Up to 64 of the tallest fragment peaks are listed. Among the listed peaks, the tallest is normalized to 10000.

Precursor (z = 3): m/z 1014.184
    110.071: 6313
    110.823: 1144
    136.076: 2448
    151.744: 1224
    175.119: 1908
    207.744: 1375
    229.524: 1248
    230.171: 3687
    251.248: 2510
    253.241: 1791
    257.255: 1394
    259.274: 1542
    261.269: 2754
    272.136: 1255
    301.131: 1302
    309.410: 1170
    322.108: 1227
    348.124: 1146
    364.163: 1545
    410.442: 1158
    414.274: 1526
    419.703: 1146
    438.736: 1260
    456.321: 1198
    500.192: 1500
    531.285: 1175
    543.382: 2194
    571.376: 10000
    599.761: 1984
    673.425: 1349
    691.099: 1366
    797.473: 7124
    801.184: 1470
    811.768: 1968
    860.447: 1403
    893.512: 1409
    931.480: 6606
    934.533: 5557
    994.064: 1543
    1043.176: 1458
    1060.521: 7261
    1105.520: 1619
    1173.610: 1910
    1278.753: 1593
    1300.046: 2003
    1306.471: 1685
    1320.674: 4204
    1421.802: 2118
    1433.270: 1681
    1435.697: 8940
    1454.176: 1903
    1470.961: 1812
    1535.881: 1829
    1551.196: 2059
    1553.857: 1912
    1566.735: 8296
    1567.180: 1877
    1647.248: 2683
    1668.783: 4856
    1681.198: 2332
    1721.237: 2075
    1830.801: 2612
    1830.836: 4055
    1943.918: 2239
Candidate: NVK(+229.16)PEHYLYTMDFLEAISEELNR - 99%
Theoretical neutral mass: 3039.5215 Da
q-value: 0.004
Measured neutral mass: 3039.530 Da
Stretches of unproven order: N1-K3, P4-E5, Y9-T10, I17-E19, E20-N22
Marked peaks:
    110.071: 6313 (imm H)
    110.823: 1144 (?)
    136.076: 2448 (imm Y)
    151.744: 1224 (?)
    175.119: 1908 (y1)
    207.744: 1375 (?)
    229.524: 1248 (?)
    230.171: 3687 (tag ion)
    251.248: 2510 (?)
    253.241: 1791 (?)
    257.255: 1394 (?)
    259.274: 1542 (?)
    261.269: 2754 (?)
    272.136: 1255 (y2-NH3)
    301.131: 1302 (internal-HY)
    309.410: 1170 (?)
    322.108: 1227 (?)
    348.124: 1146 (internal-TMD)
    364.163: 1545 (?)
    410.442: 1158 (?)
    414.274: 1526 (?)
    419.703: 1146 (?)
    438.736: 1260 (?)
    456.321: 1198 (?)
    500.192: 1500 (?)
    531.285: 1175 (y4)
    543.382: 2194 (a3)
    571.376: 10000 (b3)
    599.761: 1984 (?)
    673.425: 1349 (?)
    691.099: 1366 (?)
    797.473: 7124 (b5)
    801.184: 1470 (?)
    811.768: 1968 (?)
    860.447: 1403 (y7)
    893.512: 1409 (?)
    931.480: 6606 (y8)
    934.533: 5557 (b6)
    994.064: 1543 (?)
    1043.176: 1458 (?)
    1060.521: 7261 (y9)
    1105.520: 1619 (?)
    1173.610: 1910 (y10)
    1278.753: 1593 (?)
    1300.046: 2003 (?)
    1306.471: 1685 (?)
    1320.674: 4204 (y11)
    1421.802: 2118 (?)
    1433.270: 1681 (?)
    1435.697: 8940 (y12)
    1454.176: 1903 (?)
    1470.961: 1812 (?)
    1535.881: 1829 (?)
    1551.196: 2059 (?)
    1553.857: 1912 (?)
    1566.735: 8296 (y13)
    1567.180: 1877 (?)
    1647.248: 2683 (?)
    1668.783: 4856 (?)
    1681.198: 2332 (?)
    1721.237: 2075 (?)
    1830.801: 2612 (?)
    1830.836: 4055 (y15)
    1943.918: 2239 (y16)

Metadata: The sample analysed here came from Mytilus galloprovincialis. Recorded for this sample: run type: fraction series; material: gills; mixed conditions: control, solvent control (acetone) and TDCPP 10 µg/L at 7 and 28 days; extract: high pH reversed-phase peptide fraction; fraction: fraction 5. Proteins were subjected to digestion with trypsin. Acquisition was done on LTQ Orbitrap Elite.